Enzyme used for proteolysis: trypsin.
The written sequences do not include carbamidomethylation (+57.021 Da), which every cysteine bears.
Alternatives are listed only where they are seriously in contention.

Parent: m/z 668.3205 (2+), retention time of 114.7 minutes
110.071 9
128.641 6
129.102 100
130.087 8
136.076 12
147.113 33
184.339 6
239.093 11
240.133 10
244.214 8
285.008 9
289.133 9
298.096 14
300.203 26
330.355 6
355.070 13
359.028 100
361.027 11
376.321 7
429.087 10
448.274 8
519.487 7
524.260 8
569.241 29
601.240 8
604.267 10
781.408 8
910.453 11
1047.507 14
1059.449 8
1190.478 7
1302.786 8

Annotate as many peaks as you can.
147.113,y1 +K
448.274,y4 +STL
781.408,y7 +AFD
910.453,y8 +E
1047.507,y9 +H
524.260,y9 2+
604.267,y10 2+ +C
289.133,b2 +KC
129.102,y1-H2O
130.087,y1-NH3
110.071,immonium H

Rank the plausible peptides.
KCHEAFDSTLK
Posterior probability: 0.90
Alternative assignments: nothing close

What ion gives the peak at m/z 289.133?
Ion: b2. m/z: 289.133. Corresponds to the first 2 residues (KC), charge 1+.

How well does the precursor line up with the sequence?
The calculated value is m/z 668.3217, and the resulting error is -1.8 ppm.

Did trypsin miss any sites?
The enzyme failed to cut after K1, giving a count of 1.